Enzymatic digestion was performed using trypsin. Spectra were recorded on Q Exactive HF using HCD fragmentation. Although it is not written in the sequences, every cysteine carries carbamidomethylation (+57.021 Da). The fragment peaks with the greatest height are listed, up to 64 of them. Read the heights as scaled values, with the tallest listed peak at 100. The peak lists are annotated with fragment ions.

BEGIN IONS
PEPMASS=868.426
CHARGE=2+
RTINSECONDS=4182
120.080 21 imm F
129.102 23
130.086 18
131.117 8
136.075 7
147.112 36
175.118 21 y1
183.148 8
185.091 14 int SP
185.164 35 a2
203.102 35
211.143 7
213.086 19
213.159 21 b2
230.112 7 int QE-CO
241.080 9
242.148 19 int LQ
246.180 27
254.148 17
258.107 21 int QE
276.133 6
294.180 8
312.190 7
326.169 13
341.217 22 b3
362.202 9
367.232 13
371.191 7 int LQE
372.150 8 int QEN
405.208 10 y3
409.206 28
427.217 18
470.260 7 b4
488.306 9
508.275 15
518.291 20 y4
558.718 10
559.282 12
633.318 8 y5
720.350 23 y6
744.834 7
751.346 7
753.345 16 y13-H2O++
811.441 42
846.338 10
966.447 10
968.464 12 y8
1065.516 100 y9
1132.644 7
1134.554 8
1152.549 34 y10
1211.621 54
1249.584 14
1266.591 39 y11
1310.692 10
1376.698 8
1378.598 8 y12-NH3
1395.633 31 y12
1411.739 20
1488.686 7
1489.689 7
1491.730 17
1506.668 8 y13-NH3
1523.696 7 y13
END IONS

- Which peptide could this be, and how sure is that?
  VLQENSPTFSDLTER
Confidence: 99%
Other candidates: none in contention
Probable second peptide in the scan: DPITVPERPEDLEVK (2+), giving y1 147.112, b2 213.086, y2 246.180, b3 326.169, b4 427.217, y4 488.306, y10 1211.621, y11 1310.692, y12 1411.739, b13 1491.730